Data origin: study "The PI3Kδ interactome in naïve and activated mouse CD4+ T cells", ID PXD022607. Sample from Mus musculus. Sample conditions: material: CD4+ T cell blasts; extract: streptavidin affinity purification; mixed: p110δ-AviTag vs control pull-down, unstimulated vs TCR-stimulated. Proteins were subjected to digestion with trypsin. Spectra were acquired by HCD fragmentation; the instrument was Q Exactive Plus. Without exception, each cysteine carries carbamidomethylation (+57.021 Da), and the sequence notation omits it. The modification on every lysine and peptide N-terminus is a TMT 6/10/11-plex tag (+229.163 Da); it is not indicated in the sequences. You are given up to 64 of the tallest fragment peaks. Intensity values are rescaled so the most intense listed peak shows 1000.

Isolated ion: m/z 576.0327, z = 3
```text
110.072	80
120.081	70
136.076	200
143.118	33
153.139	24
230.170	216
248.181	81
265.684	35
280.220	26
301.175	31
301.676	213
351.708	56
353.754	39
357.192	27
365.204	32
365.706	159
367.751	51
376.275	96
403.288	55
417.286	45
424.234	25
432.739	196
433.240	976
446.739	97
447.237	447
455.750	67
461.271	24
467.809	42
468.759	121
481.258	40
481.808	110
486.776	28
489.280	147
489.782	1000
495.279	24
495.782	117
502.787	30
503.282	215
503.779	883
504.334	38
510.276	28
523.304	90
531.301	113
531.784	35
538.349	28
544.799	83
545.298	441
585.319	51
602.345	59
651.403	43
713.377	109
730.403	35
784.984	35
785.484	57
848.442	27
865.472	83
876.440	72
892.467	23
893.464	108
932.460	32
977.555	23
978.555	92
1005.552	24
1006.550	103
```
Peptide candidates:
1. KFVEIFQK (highly likely)
Modifications: only the fixed ones
Chemical formula: C75[13C]12H139N14[15N]3O18
Error: -2.0 ppm
Protein match: E3 ubiquitin-protein ligase RNF213 (Rnf213, E9Q555)
Species: Mus musculus
Observed mass: 1725.076 Da
Order taken from the database: K1-F2
Explained peaks: 376.275 is y1 | 504.334 is y2 | 651.403 is y3 | 367.751 is b2++ | 417.286 is b3++ | 481.808 is b4++ | 538.349 is b5++ | 120.081 is imm. F | 230.170 is intact tag